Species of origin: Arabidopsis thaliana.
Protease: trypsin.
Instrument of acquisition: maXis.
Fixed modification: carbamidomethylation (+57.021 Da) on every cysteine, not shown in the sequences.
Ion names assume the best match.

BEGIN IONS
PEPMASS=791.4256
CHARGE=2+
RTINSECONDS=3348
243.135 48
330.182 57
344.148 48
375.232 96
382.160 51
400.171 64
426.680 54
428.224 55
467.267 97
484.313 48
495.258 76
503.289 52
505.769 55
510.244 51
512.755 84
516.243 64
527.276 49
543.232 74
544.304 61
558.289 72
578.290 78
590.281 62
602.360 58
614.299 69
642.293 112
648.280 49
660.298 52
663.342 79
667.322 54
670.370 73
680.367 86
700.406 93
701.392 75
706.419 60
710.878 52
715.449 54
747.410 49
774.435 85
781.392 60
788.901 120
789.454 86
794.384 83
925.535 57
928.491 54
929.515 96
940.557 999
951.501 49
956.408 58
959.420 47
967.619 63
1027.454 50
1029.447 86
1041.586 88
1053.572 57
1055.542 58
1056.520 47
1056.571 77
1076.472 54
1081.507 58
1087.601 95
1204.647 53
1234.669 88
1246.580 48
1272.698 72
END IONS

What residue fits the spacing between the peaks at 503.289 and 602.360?
The gap comes to 99.071. The residue that fits is valine (V), residue mass 99.068.

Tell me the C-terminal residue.
It is arginine (R).

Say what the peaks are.
375.232 is y3+, 503.289 is y4+, 602.360 is y5+, 715.449 is y6+, 940.557 is y8+, 1087.601 is y9+, 544.304 is y9++, 1234.669 is y10+, 495.258 is b4+, 642.293 is b5+, 330.182 is b3-H2O+, 467.267 is a4+, 614.299 is a5+

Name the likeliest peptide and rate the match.
VTFFM[+15.9949]PQLVQSLR
ID confidence: near certain

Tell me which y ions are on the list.
y3, y4, y5, y6, y8, y9 and y10.

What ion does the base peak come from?
m/z 940.557, ion y8+, the last 8 residues (PQLVQSLR), charge 1+.

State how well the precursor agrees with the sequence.
The expected m/z is 791.4265, making the error -1.2 ppm.

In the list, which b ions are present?
b4 and b5.